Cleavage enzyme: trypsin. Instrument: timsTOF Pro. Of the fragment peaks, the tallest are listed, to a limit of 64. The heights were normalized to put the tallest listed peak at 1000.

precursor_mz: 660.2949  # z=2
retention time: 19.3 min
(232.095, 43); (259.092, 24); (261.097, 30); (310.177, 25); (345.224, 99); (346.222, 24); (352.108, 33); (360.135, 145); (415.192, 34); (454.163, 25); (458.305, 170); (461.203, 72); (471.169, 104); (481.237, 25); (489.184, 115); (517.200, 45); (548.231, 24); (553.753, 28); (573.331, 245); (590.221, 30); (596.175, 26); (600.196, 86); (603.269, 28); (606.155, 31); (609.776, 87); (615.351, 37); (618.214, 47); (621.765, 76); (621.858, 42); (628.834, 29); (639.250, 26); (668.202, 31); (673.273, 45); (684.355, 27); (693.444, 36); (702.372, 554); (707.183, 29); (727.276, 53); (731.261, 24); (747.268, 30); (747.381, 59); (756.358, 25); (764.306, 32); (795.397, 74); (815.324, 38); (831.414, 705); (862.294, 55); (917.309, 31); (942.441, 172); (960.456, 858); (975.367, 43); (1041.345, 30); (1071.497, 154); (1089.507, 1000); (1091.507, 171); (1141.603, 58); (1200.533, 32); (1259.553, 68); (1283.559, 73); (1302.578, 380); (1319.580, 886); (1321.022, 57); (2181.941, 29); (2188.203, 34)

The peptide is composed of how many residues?
Its length is 11 residues.

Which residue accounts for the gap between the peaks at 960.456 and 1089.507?
The spacing of 129.051 matches glutamate (E), whose residue mass is 129.043.

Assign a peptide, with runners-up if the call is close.
TEEEEEDLGLR
Est. probability: 99%
Close rivals: none

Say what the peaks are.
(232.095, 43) ?; (259.092, 24) EE internal; (261.097, 30) ?; (310.177, 25) ?; (345.224, 99) y3+; (346.222, 24) ?; (352.108, 33) ?; (360.135, 145) b3+; (415.192, 34) ?; (454.163, 25) ?; (458.305, 170) y4+; (461.203, 72) ?; (471.169, 104) b4-H2O+; (481.237, 25) ?; (489.184, 115) b4+; (517.200, 45) ?; (548.231, 24) ?; (553.753, 28) ?; (573.331, 245) y5+; (590.221, 30) ?; (596.175, 26) ?; (600.196, 86) ?; (603.269, 28) ?; (606.155, 31) ?; (609.776, 87) y10++; (615.351, 37) ?; (618.214, 47) b5+; (621.765, 76) ?; (621.858, 42) ?; (628.834, 29) ?; (639.250, 26) ?; (668.202, 31) ?; (673.273, 45) ?; (684.355, 27) y6-H2O+; (693.444, 36) ?; (702.372, 554) y6+; (707.183, 29) ?; (727.276, 53) ?; (731.261, 24) ?; (747.268, 30) b6+; (747.381, 59) ?; (756.358, 25) ?; (764.306, 32) ?; (795.397, 74) ?; (815.324, 38) ?; (831.414, 705) y7+; (862.294, 55) b7+; (917.309, 31) ?; (942.441, 172) y8-H2O+; (960.456, 858) y8+; (975.367, 43) b8+; (1041.345, 30) ?; (1071.497, 154) y9-H2O+; (1089.507, 1000) y9+; (1091.507, 171) ?; (1141.603, 58) ?; (1200.533, 32) y10-H2O+; (1259.553, 68) ?; (1283.559, 73) ?; (1302.578, 380) ?; (1319.580, 886) p+; (1321.022, 57) ?; (2181.941, 29) ?; (2188.203, 34) ?

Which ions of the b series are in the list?
b3, b4, b5, b6, b7 and b8.

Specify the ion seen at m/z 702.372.
Peak m/z 702.372 -> y6+: the last 6 residues (EDLGLR), charge 1+.